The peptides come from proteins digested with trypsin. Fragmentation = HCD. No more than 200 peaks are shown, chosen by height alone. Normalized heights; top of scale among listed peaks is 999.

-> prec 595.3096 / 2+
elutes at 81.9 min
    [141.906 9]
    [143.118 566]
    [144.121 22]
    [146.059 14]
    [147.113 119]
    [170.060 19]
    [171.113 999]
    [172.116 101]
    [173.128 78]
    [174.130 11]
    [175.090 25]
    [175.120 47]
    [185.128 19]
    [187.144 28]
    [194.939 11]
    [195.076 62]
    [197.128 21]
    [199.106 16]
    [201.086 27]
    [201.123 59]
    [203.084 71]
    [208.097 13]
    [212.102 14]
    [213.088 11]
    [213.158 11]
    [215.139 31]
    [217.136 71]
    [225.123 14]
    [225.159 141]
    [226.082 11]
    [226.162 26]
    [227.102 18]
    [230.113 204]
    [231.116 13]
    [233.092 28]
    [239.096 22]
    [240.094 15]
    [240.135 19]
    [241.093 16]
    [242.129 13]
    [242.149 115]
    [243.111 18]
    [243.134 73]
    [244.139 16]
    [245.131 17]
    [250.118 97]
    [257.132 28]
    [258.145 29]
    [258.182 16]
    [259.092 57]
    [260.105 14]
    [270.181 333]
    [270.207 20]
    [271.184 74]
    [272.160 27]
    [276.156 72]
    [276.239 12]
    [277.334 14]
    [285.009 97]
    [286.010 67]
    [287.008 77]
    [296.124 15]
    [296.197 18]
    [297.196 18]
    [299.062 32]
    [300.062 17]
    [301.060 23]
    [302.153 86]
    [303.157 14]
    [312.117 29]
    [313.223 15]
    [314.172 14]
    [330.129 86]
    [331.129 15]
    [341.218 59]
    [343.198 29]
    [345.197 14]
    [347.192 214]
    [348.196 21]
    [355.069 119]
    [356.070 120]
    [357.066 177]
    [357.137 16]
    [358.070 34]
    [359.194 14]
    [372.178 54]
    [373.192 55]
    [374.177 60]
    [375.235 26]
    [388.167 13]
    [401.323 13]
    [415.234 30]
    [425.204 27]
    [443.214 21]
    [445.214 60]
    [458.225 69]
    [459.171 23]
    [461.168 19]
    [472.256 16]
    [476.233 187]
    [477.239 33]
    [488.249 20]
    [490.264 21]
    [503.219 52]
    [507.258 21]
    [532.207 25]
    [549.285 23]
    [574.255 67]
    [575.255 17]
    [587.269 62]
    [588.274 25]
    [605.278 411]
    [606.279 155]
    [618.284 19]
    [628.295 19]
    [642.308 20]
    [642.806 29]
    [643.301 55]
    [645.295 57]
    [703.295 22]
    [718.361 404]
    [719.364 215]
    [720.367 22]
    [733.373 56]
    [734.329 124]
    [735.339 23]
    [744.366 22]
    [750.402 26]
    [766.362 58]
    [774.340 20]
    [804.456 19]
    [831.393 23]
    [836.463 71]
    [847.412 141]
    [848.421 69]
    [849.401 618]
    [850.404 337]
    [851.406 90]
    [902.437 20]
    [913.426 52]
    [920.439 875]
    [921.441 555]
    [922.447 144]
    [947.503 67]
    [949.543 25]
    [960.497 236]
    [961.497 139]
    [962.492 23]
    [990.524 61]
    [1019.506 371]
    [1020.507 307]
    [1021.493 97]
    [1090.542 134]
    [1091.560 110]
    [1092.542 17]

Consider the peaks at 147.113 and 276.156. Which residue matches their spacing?
The two peaks differ by 129.043; this matches glutamate (E), residue mass 129.043.

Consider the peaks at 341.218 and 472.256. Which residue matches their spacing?
The gap equals 131.038 and corresponds to methionine (M), which has a residue mass of 131.040.

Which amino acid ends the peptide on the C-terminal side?
K, that is, lysine.

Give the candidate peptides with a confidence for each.
1. VAVAMIEEAEK, confident, 99%

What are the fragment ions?
147.113 y1, 276.156 y2, 347.192 y3, 476.233 y4, 605.278 y5, 718.361 y6, 849.401 y7, 425.204 y7²⁺, 920.439 y8, 1019.506 y9, 1090.542 y10, 171.113 b2, 270.181 b3, 341.218 b4, 472.256 b5, 258.145 y2-H2O, 458.225 y4-H2O, 587.269 y5-H2O, 831.393 y7-H2O, 143.118 a2, 313.223 a4, 175.090 int AM-CO, 201.086 int EA, 203.084 int AM, 215.139 int IE-CO, 217.136 int MI-CO, 225.123 int IE-H2O, 242.149 int AVA, 243.134 int IE, 245.131 int MI, 259.092 int EE, 302.153 int VAM, 312.117 int EEA-H2O, 330.129 int EEA, 372.178 int IEE, 373.192 int AVAM, 415.234 int VAMI, 443.214 int IEEA, 445.214 int AMIE, 459.171 int EEAE, 503.219 int MIEE, 144.121 a2+i, 172.116 b2+i, 244.139 int IE+i, 271.184 b3+i, 303.157 int VAM+i, 331.129 int EEA+i, 348.196 y3+i, 477.239 y4+i, 588.274 y5-H2O+i, 606.279 y5+i, 719.364 y6+i, 720.367 y6+2i, 850.404 y7+i, 851.406 y7+2i, 921.441 y8+i, 922.447 y8+2i, 1020.507 y9+i

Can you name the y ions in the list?
y1, y2, y3, y4, y5, y6, y7, y8, y9 and y10.

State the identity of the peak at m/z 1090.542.
m/z 1090.542 is due to y10, that is, the last 10 residues (AVAMIEEAEK), charge 1+.